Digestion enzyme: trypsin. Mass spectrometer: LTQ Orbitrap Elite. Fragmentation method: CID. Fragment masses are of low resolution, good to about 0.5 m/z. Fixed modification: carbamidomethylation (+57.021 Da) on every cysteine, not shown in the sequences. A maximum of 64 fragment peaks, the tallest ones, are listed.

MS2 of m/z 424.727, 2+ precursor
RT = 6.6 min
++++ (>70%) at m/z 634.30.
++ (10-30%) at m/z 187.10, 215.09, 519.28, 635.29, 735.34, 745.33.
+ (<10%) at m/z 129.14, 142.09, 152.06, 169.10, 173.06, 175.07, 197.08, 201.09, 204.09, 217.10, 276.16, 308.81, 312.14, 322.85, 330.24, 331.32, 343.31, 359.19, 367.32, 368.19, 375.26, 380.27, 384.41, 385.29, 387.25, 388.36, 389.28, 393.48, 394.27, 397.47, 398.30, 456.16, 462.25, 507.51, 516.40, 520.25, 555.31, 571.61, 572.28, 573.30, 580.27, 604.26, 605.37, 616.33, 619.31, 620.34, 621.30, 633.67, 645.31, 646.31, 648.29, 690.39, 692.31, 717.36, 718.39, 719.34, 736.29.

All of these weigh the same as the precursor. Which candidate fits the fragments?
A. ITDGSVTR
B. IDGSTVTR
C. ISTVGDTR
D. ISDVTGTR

It's A: ITDGSVTR. The b and y ions that match come to 12 for A, 7 for B, 7 for C and 8 for D.

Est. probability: 99%
Fragment annotation:
m/z 187.10: a2
m/z 215.09: b2
m/z 276.16: y2
m/z 312.14: b3-18
m/z 330.24: b3
m/z 368.19: y7^2
m/z 375.26: y3
m/z 387.25: b4
m/z 462.25: y4
m/z 519.28: y5
m/z 520.25: y5 13C
m/z 616.33: y6-18
m/z 634.30: y6
m/z 635.29: y6 13C
m/z 717.36: y7-18
m/z 718.39: y7-18 13C
m/z 735.34: y7
m/z 736.29: y7 13C